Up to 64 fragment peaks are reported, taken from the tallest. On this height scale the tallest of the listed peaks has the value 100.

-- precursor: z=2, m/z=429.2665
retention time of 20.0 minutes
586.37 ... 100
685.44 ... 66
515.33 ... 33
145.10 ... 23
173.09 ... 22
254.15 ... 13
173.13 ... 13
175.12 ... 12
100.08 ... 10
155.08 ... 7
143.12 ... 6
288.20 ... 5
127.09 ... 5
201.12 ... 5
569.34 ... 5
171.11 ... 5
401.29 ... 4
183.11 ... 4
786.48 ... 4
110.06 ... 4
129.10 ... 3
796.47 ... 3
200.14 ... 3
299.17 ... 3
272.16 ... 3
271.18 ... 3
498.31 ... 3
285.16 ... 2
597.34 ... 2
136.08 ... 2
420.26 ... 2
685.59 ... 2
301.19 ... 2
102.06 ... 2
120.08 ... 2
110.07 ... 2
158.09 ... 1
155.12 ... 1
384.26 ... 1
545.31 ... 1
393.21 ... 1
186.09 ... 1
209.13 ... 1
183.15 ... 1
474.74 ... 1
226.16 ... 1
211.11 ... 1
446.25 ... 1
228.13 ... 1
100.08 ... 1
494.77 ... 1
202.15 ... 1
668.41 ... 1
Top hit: ATVANLLR (0.99)
Mods: none
Calculated monoisotopic mass: 856.5131 Da
Matched intensity: 87%
From protein: ParB-like nuclease domain protein (DEACI_0442, A0A8S0VVM7)
Residues: 153-160
Protein's organism: Acididesulfobacillus acetoxydans
Observed mass: 856.518 Da
Fragment ions: 143.12 -> internal VA-CO, 145.10 -> a2, 155.08 -> b2-H2O, 158.09 -> y1-NH3, 171.11 -> internal VA, 173.09 -> b2, 173.13 -> internal TV-CO, 175.12 -> y1, 183.11 -> internal TV-H2O, 186.09 -> internal AN, 200.14 -> internal NL-CO, 201.12 -> internal TV, 228.13 -> internal NL, 254.15 -> b3-H2O, 271.18 -> y2-NH3, 272.16 -> b3, 285.16 -> internal VAN, 288.20 -> y2, 299.17 -> internal ANL, 384.26 -> y3-NH3, 401.29 -> y3, 420.26 -> p-H2O²⁺, 498.31 -> y4-NH3, 515.33 -> y4, 569.34 -> y5-NH3, 586.37 -> y5, 668.41 -> y6-NH3, 685.44 -> y6, 786.48 -> y7

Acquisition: Species sampled: Acididesulfobacillus acetoxydans. Sample conditions: strain: DSM 29876; material: cells; medium: anoxic basal medium with glycerol and yeast extract; time: mid-exponential phase; treatment: nitrate as electron acceptor (20 mM nitrate). Peptides were produced with trypsin as the protease. Recorded with HCD fragmentation (instrument: Orbitrap Exploris 480).